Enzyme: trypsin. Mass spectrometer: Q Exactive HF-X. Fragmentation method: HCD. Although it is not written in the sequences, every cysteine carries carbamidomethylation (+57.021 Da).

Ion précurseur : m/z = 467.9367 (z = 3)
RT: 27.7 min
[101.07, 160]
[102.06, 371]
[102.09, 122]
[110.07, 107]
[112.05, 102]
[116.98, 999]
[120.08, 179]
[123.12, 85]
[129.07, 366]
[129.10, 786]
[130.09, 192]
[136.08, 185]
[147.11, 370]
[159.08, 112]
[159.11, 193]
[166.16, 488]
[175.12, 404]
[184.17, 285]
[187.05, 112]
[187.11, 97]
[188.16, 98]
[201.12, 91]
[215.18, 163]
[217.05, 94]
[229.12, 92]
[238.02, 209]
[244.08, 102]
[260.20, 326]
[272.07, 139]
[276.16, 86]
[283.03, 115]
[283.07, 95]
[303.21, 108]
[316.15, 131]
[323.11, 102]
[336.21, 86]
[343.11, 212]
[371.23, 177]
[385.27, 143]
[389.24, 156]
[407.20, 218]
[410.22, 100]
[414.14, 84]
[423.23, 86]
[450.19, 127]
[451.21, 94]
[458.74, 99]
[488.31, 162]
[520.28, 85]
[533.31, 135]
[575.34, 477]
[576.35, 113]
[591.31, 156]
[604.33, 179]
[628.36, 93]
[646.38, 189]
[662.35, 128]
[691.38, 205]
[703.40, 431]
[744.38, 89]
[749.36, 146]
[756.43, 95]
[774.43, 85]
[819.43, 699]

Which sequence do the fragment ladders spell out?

From precursor m/z 467.9367 and charge 3+, the neutral mass comes to 1400.788 Da.

Take water plus a proton (19.018) as the start and read the y series from the C-terminus:
y1 147.11: +128.09 = K
y2 260.20: +113.09 = L/I
y3 389.24: +129.04 = E
y4 488.31: +99.07 = V
y5 575.34: +87.03 = S
y6 646.38: +71.04 = A
y7 703.40: +57.02 = G
y8 774.43: +71.03 = A
Between the last y ion and the whole peptide (MH+): 627.37 = a gap that this step does not resolve

Result: {627.37}AGASVELK, incomplete where a mass is shown. L = Leu or Ile.

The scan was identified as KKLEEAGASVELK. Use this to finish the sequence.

Gap 627.37 -> KKLEE (627.359)
Peptide mass: 1400.787 Da (calculated).

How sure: near certain, 99%
Peak labels: 147.11 [y(1)]; 260.20 [y(2)]; 389.24 [y(3)]; 488.31 [y(4)]; 575.34 [y(5)]; 646.38 [y(6)]; 703.40 [y(7)]; 774.43 [y(8)]; 129.10 [b(2)(2+)]; 756.43 [b(7)]; 130.09 [y(1)-17]; 371.23 [y(3)-18]; 316.15 [int. SVE]; 102.06 [immonium E]